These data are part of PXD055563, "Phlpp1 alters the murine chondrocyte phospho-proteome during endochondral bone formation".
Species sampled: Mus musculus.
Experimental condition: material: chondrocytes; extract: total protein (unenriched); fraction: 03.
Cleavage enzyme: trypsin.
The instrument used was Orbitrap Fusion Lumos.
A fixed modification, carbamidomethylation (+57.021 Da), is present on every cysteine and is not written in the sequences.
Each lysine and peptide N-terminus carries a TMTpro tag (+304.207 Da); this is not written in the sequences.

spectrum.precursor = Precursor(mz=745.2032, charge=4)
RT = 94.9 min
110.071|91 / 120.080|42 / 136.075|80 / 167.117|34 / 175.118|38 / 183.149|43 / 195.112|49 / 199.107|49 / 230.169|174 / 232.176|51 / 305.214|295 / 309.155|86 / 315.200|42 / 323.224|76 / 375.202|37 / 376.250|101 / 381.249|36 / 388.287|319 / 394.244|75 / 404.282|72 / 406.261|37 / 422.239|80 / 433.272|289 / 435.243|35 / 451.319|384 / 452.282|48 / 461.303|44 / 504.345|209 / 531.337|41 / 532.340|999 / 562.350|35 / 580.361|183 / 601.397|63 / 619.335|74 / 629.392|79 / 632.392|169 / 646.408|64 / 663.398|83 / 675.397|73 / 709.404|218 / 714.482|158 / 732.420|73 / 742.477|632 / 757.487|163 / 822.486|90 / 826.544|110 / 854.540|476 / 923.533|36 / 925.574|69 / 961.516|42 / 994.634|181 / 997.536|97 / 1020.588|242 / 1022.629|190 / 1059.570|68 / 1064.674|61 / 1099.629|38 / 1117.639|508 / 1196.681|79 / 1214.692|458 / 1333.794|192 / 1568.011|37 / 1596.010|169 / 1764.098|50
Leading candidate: AGVPLPPNLKPAPPPTIEEK
Confidence: secure, 99%
Also possible: nothing close
Modifications: only the fixed ones
Monoisotopic mass: 2976.7834 Da
Precursor error: +0.1 ppm
Cleavages seen: 14 of 19
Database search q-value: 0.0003
Protein match: Protein SON (Son, Q9QX47)
Position in protein: 2091-2110
Taxon: Mus musculus
Measured neutral mass: 2976.784 Da
Order taken from the database: P6-K10, P11-A12
Annotation: 167.117 [int. PP-CO], 195.112 [int. PP], 199.107 [int. PT], 305.214 [tag ion], 309.155 [int. PPN], 376.250 [b1], 422.239 [int. LPPN], 433.272 [b2], 451.319 [y1], 504.345 [a3], 532.340 [b3], 562.350 [y2-H2O], 580.361 [y2], 601.397 [a4], 629.392 [b4], 709.404 [y3], 714.482 [a5], 742.477 [b5], 757.487 [int. PNLK], 822.486 [y4], 854.540 [int. PPNLK], 923.533 [y5], 925.574 [int. PNLKPA], 1020.588 [y6], 1099.629 [y7-H2O], 1117.639 [y7], 1196.681 [y8-H2O], 1214.692 [y8], 1568.011 [a10], 1596.010 [b10], 1764.098 [b12]